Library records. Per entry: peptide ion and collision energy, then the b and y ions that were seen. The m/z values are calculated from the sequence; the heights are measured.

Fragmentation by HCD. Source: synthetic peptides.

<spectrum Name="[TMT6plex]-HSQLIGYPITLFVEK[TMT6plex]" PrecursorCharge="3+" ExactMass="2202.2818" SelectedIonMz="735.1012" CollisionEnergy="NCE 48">
<mzs>184.118 291.664 348.206 367.229 376.276 404.748 433.258 454.261 505.318 582.320 604.387 695.404 751.455 808.488 864.539 865.509 965.587 1028.573</mzs>
<intensities>30 660 320 470 510 30 150 360 600 1000 380 650 220 220 60 440 30 100</intensities>
<ann>"b1++" "b3++" "b4++" "b1" "y1" "b5++" "b6++" "b2" "y2" "b3" "y3" "b4" "y4" "b5" "y5" "b6" "y6" "b7"</ann>
</spectrum>

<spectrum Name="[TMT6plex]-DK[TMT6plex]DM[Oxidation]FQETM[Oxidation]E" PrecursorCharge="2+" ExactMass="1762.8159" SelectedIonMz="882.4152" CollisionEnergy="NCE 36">
<mzs>148.060 295.096 345.197 396.144 525.186 556.297 620.326 653.245 684.847 702.455 735.371 808.889 817.482 964.517 1111.586 1239.644 1368.687</mzs>
<intensities>67 383 500 250 33 150 617 33 1000 83 633 83 533 50 50 67 50</intensities>
<ann>"y1" "y2" "b1" "y3" "y4" "b5++" "b6++" "y5" "b7++" "b2" "b8++" "b9++" "b3" "b4" "b5" "b6" "b7"</ann>
</spectrum>

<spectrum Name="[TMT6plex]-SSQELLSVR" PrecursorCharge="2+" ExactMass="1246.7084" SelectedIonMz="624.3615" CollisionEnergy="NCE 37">
<mzs>175.119 274.187 317.202 361.219 404.234 474.303 532.293 587.388 661.335 716.430 774.419 844.489 887.504 931.521 974.536</mzs>
<intensities>800 90 180 100 100 80 210 290 1000 80 750 90 310 250 260</intensities>
<ann>"y1" "y2" "b1" "y3" "b2" "y4" "b3" "y5" "b4" "y6" "b5" "y7" "b6" "y8" "b7"</ann>
</spectrum>

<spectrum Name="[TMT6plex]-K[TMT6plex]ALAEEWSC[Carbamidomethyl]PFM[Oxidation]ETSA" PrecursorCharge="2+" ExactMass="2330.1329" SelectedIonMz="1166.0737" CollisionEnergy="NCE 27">
<mzs>554.213 587.428 658.465 687.395 767.410 771.549 798.334 815.937 842.586 889.471 958.365 962.989 971.629 1027.510 1045.396 1078.034 1100.672 1231.476 1286.751 1373.783 1533.814</mzs>
<intensities>150 190 120 100 470 100 1000 70 150 720 220 590 210 880 120 830 360 100 460 470 520</intensities>
<ann>"y5" "b1" "b2" "b8++" "b9++" "b3" "y7" "b10++" "b4" "b11++" "y8" "b12++" "b5" "b13++" "y9" "b14++" "b6" "y10" "b7" "b8" "b9"</ann>
</spectrum>

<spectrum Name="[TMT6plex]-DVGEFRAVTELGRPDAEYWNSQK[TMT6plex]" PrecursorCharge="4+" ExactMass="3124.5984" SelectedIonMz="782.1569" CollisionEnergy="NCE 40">
<mzs>296.187 345.197 376.276 444.266 446.248 467.253 501.287 502.772 504.334 552.306 553.972 586.323 591.366 602.830 624.665 630.330 648.344 667.351 691.359 705.409 723.893 745.713 752.404 777.398 807.739 830.454 832.766 840.421 845.754 874.764 891.489 896.963 927.810 933.499 936.494 961.484 1012.008 1036.534 1054.552 1061.542 1097.061 1118.066 1183.594 1254.632 1268.127 1313.167 1333.695 1466.711</mzs>
<intensities>20 960 1000 260 10 360 330 50 300 50 100 40 500 60 500 880 40 290 80 390 110 30 120 110 30 50 240 60 50 20 190 70 90 20 120 40 60 40 90 60 70 20 30 120 30 30 40 40</intensities>
<ann>"y3++" "b1" "y1" "b2" "y5++" "b6++" "b3" "b7++" "y2" "b8++" "b13+++" "b14+++" "y3" "b9++" "b15+++" "b4" "b16+++" "b10++" "b17+++" "y4" "b11++" "b18+++" "b12++" "b5" "b19+++" "b13++" "y19+++" "y12++" "b20+++" "b21+++" "y5" "y13++" "y22+++" "b6" "b15++" "y14++" "y15++" "b17++" "y6" "y16++" "y17++" "b18++" "y7" "y8" "b20++" "y20++" "b10" "y10"</ann>
</spectrum>

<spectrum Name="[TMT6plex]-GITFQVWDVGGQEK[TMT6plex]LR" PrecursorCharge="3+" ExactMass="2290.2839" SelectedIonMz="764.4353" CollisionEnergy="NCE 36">
<mzs>175.119 287.192 288.203 323.234 387.755 400.276 480.295 501.323 508.806 558.340 615.854 645.461 648.392 708.893 758.428 774.503 776.450 822.457 875.519 895.991 902.562 946.515 959.584 1002.551 1003.057 1016.605 1059.093 1061.598 1115.673 1176.625 1230.700 1275.693 1416.780 1515.848</mzs>
<intensities>250 107 36 95 12 190 36 250 83 1000 95 36 238 131 238 24 571 36 405 83 24 143 143 48 71 333 131 60 226 417 226 24 190 48</intensities>
<ann>"y1" "b1" "y2" "y3++" "y4++" "b2" "y6++" "b3" "y7++" "y8++" "y9++" "y3" "b4" "y10++" "y11++" "y4" "b5" "y12++" "b6" "y13++" "y5" "y14++" "y6" "b14++" "y15++" "y7" "b15++" "b7" "y8" "b8" "y9" "b9" "y10" "y11"</ann>
</spectrum>

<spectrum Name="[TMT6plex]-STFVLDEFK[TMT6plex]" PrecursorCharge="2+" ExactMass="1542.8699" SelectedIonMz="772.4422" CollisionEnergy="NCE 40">
<mzs>317.202 376.276 418.250 523.344 565.318 652.387 664.387 767.414 777.471 880.498 892.498 979.566 1021.540 1126.635 1168.609</mzs>
<intensities>420 1000 450 340 680 490 590 230 190 270 480 70 150 100 60</intensities>
<ann>"b1" "y1" "b2" "y2" "b3" "y3" "b4" "y4" "b5" "y5" "b6" "y6" "b7" "y7" "b8"</ann>
</spectrum>

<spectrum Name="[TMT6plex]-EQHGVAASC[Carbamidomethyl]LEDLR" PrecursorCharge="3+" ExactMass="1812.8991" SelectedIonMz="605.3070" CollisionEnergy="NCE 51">
<mzs>175.119 288.203 312.669 341.180 359.213 390.714 403.230 426.232 487.271 532.273 624.330 645.357 681.352 892.419</mzs>
<intensities>330 580 480 440 590 50 30 30 1000 10 40 20 70 10</intensities>
<ann>"y1" "y2" "b3++" "b4++" "b1" "b5++" "y3" "b6++" "b2" "y4" "b3" "y5" "b4" "y7"</ann>
</spectrum>

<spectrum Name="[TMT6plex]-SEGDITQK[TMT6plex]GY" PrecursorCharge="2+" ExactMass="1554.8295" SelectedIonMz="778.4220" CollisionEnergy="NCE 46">
<mzs>317.202 446.245 503.266 596.361 618.293 724.419 731.377 825.467 832.425 938.551 960.484</mzs>
<intensities>130 140 70 110 1000 40 140 40 90 30 50</intensities>
<ann>"b1" "b2" "b3" "y3" "b4" "y4" "b5" "y5" "b6" "y6" "b7"</ann>
</spectrum>

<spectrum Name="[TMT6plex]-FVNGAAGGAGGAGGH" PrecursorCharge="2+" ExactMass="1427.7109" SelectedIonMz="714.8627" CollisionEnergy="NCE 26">
<mzs>156.077 213.098 270.120 341.157 377.239 398.178 455.200 526.237 590.350 640.280 711.317 718.409 789.446 903.489 953.418 974.526 1031.547 1088.569 1159.606 1216.627 1273.649</mzs>
<intensities>1000 240 310 70 80 90 180 60 60 140 60 160 180 70 40 150 90 100 190 110 430</intensities>
<ann>"y1" "y2" "y3" "y4" "b1" "y5" "y6" "y7" "b3" "y9" "y10" "b5" "b6" "b8" "y13" "b9" "b10" "b11" "b12" "b13" "b14"</ann>
</spectrum>